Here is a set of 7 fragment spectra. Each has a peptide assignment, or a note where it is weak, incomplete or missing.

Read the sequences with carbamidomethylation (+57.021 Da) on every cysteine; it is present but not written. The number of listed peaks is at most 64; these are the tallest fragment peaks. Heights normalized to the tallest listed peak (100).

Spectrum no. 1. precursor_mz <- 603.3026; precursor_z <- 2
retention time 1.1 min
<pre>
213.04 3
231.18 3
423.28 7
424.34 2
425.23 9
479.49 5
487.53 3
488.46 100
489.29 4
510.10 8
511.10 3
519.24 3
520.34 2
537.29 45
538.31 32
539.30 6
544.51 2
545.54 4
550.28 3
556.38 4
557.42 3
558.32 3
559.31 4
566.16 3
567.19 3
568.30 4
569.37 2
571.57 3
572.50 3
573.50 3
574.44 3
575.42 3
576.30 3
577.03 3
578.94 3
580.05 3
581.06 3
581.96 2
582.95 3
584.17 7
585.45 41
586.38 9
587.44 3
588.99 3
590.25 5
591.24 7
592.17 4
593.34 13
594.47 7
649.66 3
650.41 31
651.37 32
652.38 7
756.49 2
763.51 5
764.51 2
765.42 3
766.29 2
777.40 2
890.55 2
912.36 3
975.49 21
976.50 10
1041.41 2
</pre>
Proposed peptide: ETPDLLNFEK (high)
PTMs: none
Intensity explained: 54%
Ions assigned:
<pre>
213.04 3 "b2-H2O"
231.18 3 "b2"
423.28 7 "y3"
424.34 2 "y3 iso1"
425.23 9 "b4-H2O"
479.49 5 "none"
487.53 3 "none"
488.46 100 "y8²⁺"
489.29 4 "none"
510.10 8 "none"
511.10 3 "none"
519.24 3 "none"
520.34 2 "none"
537.29 45 "y4"
538.31 32 "none"
539.30 6 "none"
544.51 2 "none"
545.54 4 "none"
550.28 3 "none"
556.38 4 "b5"
557.42 3 "none"
558.32 3 "none"
559.31 4 "none"
566.16 3 "none"
567.19 3 "none"
568.30 4 "none"
569.37 2 "none"
571.57 3 "none"
572.50 3 "none"
573.50 3 "none"
574.44 3 "none"
575.42 3 "none"
576.30 3 "none"
577.03 3 "none"
578.94 3 "none"
580.05 3 "none"
581.06 3 "none"
581.96 2 "none"
582.95 3 "none"
584.17 7 "none"
585.45 41 "none"
586.38 9 "none"
587.44 3 "none"
588.99 3 "none"
590.25 5 "none"
591.24 7 "none"
592.17 4 "none"
593.34 13 "none"
594.47 7 "none"
649.66 3 "none"
650.41 31 "y5"
651.37 32 "b6-H2O"
652.38 7 "b6-H2O iso1"
756.49 2 "none"
763.51 5 "y6"
764.51 2 "y6 iso1"
765.42 3 "b7-H2O"
766.29 2 "b7-H2O iso1"
777.40 2 "none"
890.55 2 "none"
912.36 3 "none"
975.49 21 "y8"
976.50 10 "y8 iso1"
1041.41 2 "none"
</pre>

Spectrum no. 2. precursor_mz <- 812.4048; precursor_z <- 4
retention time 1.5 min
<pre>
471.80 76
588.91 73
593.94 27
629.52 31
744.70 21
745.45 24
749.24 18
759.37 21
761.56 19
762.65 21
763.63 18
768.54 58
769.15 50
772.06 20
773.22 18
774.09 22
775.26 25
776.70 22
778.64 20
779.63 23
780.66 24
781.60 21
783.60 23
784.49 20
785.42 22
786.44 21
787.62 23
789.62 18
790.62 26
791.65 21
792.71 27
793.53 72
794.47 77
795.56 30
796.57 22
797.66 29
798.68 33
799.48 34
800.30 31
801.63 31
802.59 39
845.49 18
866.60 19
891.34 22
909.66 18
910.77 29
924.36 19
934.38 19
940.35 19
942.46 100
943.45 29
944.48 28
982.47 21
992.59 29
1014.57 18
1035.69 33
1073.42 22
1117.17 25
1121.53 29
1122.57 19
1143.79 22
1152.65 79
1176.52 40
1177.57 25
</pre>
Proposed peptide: no peptide assigned

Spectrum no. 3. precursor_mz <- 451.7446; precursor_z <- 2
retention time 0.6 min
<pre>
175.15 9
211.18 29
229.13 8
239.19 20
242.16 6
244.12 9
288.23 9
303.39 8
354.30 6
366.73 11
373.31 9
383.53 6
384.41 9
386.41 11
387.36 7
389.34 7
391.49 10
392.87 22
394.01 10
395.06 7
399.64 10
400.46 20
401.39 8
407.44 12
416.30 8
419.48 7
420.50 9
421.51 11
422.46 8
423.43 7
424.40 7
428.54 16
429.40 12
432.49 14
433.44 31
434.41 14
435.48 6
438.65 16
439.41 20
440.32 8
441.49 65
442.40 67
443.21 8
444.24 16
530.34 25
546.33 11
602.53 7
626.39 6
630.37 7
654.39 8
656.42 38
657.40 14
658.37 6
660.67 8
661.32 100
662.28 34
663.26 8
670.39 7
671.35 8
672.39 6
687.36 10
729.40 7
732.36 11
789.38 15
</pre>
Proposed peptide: LGAMNQLR (high)
PTMs: none
Intensity explained: 32%
Ions assigned:
<pre>
175.15 9 "y1"
211.18 29 "none"
229.13 8 "none"
239.19 20 "none"
242.16 6 "b3"
244.12 9 "none"
288.23 9 "y2"
303.39 8 "none"
354.30 6 "none"
366.73 11 "y6²⁺"
373.31 9 "b4"
383.53 6 "none"
384.41 9 "none"
386.41 11 "none"
387.36 7 "none"
389.34 7 "none"
391.49 10 "none"
392.87 22 "none"
394.01 10 "none"
395.06 7 "none"
399.64 10 "none"
400.46 20 "none"
401.39 8 "none"
407.44 12 "none"
416.30 8 "y3"
419.48 7 "none"
420.50 9 "none"
421.51 11 "none"
422.46 8 "none"
423.43 7 "none"
424.40 7 "none"
428.54 16 "none"
429.40 12 "none"
432.49 14 "none"
433.44 31 "none"
434.41 14 "none"
435.48 6 "none"
438.65 16 "none"
439.41 20 "none"
440.32 8 "none"
441.49 65 "none"
442.40 67 "precursor-H2O²⁺"
443.21 8 "none"
444.24 16 "none"
530.34 25 "y4"
546.33 11 "none"
602.53 7 "none"
626.39 6 "none"
630.37 7 "none"
654.39 8 "none"
656.42 38 "none"
657.40 14 "none"
658.37 6 "none"
660.67 8 "none"
661.32 100 "y5"
662.28 34 "y5 iso1"
663.26 8 "none"
670.39 7 "none"
671.35 8 "none"
672.39 6 "none"
687.36 10 "none"
729.40 7 "none"
732.36 11 "y6"
789.38 15 "y7"
</pre>

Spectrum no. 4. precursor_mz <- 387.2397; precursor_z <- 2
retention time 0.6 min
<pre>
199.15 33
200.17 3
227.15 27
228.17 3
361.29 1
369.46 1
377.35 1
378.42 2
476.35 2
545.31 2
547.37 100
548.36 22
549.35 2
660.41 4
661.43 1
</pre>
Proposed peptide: LIADTLK (fairly high)
PTMs: none
Intensity explained: 93%
Ions assigned:
<pre>
199.15 33 "a2"
200.17 3 "none"
227.15 27 "b2"
228.17 3 "none"
361.29 1 "y3"
369.46 1 "none"
377.35 1 "none"
378.42 2 "none"
476.35 2 "none"
545.31 2 "none"
547.37 100 "y5"
548.36 22 "y5 iso1"
549.35 2 "none"
660.41 4 "y6"
661.43 1 "y6 iso1"
</pre>

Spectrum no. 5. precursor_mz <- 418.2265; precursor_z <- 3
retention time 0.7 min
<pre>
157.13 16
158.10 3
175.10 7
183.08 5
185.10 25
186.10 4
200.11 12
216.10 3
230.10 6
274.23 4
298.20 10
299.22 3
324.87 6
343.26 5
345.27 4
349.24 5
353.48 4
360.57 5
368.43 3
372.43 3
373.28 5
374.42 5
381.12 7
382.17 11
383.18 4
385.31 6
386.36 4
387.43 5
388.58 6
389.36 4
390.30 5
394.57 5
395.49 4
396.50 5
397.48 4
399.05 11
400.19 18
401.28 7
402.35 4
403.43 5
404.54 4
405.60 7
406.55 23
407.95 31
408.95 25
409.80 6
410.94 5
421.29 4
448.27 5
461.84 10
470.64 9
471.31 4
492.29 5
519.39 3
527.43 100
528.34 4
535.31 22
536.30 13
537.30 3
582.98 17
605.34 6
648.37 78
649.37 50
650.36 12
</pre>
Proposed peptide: no confident match

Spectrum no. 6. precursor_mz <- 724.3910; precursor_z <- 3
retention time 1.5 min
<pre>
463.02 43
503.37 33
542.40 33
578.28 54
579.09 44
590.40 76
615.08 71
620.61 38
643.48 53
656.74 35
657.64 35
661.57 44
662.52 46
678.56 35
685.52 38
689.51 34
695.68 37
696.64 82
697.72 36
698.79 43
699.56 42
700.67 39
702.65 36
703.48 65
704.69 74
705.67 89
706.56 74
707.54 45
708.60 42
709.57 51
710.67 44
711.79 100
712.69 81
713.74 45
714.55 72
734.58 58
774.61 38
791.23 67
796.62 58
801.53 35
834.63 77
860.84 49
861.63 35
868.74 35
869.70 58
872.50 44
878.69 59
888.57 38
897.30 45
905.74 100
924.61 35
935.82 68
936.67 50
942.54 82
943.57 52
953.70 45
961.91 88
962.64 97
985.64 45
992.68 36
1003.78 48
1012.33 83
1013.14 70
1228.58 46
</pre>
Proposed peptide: unidentified

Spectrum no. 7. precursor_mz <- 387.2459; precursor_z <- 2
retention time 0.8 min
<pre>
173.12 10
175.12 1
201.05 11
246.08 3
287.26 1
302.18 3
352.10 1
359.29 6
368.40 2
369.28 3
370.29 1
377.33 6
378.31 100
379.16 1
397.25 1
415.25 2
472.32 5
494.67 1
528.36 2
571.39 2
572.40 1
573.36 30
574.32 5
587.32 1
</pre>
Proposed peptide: SLTLLAR (fairly high)
PTMs: none
Intensity explained: 89%
Ions assigned:
<pre>
173.12 10 "a2"
175.12 1 "y1"
201.05 11 "b2"
246.08 3 "y2"
287.26 1 "none"
302.18 3 "b3"
352.10 1 "none"
359.29 6 "y3"
368.40 2 "none"
369.28 3 "none"
370.29 1 "none"
377.33 6 "none"
378.31 100 "precursor-H2O²⁺"
379.16 1 "none"
397.25 1 "none"
415.25 2 "b4"
472.32 5 "y4"
494.67 1 "none"
528.36 2 "b5"
571.39 2 "a6"
572.40 1 "none"
573.36 30 "y5"
574.32 5 "y5 iso1"
587.32 1 "none"
</pre>

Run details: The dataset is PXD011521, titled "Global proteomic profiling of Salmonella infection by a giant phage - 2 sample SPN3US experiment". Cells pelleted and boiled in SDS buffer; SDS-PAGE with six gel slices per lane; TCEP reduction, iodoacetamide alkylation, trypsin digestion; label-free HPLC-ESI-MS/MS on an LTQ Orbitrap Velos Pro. Digestion was done with trypsin. The measurements were made on LTQ Orbitrap Velos. Fragments were measured at unit resolution, so match them within 0.5 m/z.